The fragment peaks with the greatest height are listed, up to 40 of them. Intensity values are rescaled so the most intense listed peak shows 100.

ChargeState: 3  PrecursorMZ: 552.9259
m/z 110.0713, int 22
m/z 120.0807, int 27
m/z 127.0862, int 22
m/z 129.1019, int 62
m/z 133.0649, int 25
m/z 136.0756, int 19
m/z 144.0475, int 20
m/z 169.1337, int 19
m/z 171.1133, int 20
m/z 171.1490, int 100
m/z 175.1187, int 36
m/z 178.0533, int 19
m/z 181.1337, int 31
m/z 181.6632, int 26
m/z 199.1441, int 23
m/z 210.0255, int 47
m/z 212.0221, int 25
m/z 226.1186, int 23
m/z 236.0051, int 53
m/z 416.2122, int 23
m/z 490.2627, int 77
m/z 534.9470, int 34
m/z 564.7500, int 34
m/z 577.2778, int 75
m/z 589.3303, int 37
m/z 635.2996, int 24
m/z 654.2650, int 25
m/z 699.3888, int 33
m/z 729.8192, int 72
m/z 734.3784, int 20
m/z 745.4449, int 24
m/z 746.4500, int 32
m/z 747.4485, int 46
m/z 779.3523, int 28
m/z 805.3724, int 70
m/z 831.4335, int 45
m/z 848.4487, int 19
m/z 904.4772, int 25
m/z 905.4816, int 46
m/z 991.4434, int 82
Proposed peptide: VVGSWHGEPMPMSSR
Estimated probability: 99%
Mods: none
Chemical formula: C71H109N21O21S2
Precursor mass error: +0.6 ppm
Bonds covered: 7 of 14
Measured neutral mass: 1655.756 Da
Residues whose order the peaks leave open: G3-W5, G7-E8, P9-M10, P11-S14
Ion assignments: 110.07 = imm(H); 171.15 = a2; 175.12 = y1; 181.13 = b2-18; 199.14 = b2; 564.75 = y10^2+; 577.28 = y5; 729.82 = y13^2+; 779.35 = y14^2+; 805.37 = y7; 991.44 = y9

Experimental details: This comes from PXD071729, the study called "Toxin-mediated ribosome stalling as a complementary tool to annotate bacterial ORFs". The sample material stems from Mycobacterium tuberculosis H37Rv. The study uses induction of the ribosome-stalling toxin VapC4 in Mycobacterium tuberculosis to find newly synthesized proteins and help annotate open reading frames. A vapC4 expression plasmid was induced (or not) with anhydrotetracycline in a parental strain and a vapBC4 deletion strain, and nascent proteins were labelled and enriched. Cleaved with trypsin. These spectra were measured on Orbitrap Eclipse.